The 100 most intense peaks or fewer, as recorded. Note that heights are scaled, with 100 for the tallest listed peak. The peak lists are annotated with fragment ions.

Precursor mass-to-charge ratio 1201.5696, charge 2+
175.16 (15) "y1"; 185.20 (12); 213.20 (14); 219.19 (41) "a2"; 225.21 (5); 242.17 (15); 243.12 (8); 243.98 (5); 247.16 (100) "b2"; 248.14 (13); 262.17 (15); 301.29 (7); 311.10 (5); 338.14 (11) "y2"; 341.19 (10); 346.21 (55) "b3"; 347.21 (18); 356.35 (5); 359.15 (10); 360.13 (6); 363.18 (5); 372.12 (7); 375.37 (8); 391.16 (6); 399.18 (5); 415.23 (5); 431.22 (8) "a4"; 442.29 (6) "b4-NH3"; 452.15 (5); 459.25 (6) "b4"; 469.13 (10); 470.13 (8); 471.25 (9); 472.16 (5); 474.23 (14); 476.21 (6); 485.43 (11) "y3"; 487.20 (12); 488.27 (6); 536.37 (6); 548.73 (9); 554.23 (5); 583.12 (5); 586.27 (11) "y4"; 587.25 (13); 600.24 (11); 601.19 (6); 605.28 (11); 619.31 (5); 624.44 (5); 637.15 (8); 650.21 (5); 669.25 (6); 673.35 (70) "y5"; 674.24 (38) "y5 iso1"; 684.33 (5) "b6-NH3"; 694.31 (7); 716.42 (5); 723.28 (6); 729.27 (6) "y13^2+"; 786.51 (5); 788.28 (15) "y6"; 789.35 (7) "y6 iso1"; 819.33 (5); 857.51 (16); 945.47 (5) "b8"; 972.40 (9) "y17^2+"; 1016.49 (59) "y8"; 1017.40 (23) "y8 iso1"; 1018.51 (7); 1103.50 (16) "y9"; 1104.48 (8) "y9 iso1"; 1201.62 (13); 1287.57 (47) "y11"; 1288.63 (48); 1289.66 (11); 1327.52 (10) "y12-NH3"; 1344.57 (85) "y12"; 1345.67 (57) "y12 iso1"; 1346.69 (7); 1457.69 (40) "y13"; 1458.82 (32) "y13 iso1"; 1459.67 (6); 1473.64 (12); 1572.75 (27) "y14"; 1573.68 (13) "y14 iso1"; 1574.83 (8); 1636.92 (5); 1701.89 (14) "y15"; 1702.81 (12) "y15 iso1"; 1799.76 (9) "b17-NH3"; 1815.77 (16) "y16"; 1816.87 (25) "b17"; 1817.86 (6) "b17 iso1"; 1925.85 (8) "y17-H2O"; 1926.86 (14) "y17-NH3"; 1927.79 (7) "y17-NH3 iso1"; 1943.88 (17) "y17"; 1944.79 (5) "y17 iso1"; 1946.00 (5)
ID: FVVIQNEDLGPSSPMDSTFYR
Match probability: 99%
Mods: none
Monoisotopic mass: 2401.1260 Da
Mass error: -0.6 ppm
Explained intensity: 65%
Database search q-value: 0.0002
Source protein: Receptor tyrosine-protein kinase erbB-2 (Erbb2, P70424)
Observed mass: 2401.125 Da

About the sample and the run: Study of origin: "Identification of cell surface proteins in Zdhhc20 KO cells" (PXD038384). The sample under study is from Mus musculus. Cell surface proteins biotinylated with Sulfo-NHS-SS-biotin and enriched, then digested; about 1 µg loaded on Evotips and separated on an Evosep One (15 cm column, 44 min) coupled to an Orbitrap Fusion Lumos, positive mode, with ion trap CID MS2. The sample: material: pancreatic cancer cells; genotype: wild type (parental); extract: cell surface biotinylation enrichment. Enzymatic digestion was performed using trypsin. Instrument used: Orbitrap Fusion Lumos. Fragmentation used: HCD. Fragment m/z values are accurate only to about 0.5.